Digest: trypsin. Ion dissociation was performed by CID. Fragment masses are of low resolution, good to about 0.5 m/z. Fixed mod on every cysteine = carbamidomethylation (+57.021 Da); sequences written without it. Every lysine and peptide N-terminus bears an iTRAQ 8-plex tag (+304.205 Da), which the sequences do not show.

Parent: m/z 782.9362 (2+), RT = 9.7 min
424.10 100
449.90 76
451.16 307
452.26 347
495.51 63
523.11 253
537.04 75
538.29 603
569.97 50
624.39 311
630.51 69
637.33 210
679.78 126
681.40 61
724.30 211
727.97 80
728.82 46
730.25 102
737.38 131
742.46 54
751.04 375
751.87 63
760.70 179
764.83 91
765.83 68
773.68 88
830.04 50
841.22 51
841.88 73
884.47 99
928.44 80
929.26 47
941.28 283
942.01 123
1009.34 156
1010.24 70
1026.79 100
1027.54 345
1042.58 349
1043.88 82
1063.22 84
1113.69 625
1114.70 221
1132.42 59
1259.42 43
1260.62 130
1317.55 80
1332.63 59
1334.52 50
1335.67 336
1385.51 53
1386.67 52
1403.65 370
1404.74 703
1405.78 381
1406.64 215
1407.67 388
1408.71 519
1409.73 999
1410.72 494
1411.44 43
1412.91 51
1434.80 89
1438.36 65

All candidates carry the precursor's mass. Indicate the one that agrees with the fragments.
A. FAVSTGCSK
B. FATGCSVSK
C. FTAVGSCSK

Best fit: B
Ion types: b and y; matched: 8 for A, 15 for B and 8 for C.

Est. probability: 0.99
Assignments:
y8	1113.69
y2	538.29
y7	1042.58
b1	452.26
b7	1027.54
b3	624.39
y1	451.16
y6	941.28
b2	523.11
y8 M+1	1114.70
y4	724.30
y3	637.33
b7-H2O	1009.34
a1	424.10
y5	884.47
p-H2O++	773.68
b6	928.44
b7-H2O M+1	1010.24
b4	681.40
b5	841.22
b6 M+1	929.26